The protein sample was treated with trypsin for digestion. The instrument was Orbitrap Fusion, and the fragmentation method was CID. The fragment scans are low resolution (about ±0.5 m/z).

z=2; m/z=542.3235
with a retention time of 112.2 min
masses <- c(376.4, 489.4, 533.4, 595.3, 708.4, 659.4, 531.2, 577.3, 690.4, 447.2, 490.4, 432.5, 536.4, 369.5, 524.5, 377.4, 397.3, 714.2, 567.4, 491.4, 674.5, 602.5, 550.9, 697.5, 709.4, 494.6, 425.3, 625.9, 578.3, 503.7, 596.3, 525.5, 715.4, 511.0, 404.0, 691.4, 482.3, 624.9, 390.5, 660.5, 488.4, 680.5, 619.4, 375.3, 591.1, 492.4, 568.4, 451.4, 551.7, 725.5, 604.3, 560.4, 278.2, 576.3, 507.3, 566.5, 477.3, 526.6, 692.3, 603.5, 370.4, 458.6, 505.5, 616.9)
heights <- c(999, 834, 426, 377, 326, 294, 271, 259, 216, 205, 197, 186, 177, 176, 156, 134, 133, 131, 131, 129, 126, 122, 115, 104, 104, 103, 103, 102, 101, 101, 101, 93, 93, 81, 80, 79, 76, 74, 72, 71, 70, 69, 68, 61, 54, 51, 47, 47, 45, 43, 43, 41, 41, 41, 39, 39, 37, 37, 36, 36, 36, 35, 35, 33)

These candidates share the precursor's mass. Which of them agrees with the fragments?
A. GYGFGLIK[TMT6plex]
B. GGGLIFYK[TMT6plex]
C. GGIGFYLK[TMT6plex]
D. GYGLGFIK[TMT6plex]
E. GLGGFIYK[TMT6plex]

Answer: A
Matched b and y ion counts: 11 for A, 2 for B, 5 for C, 7 for D and 3 for E.

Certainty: 99%
Assignments: 376.4: y1 +K[TMT6plex]; 489.4: y2 +I; 602.5: y3 +L; 659.4: y4 +G; 404.0: y5++ +F; 432.5: y6++ +G; 278.2: b3 +GYG; 425.3: b4 +F; 482.3: b5 +G; 595.3: b6 +L; 708.4: b7 +I; 577.3: b6-H2O; 690.4: b7-H2O; 533.4: precursor-H2O++; 377.4: y1 13C; 490.4: y2 13C; 578.3: b6-H2O 13C; 596.3: b6 13C; 603.5: y3 13C; 660.5: y4 13C; 691.4: b7-H2O 13C; 709.4: b7 13C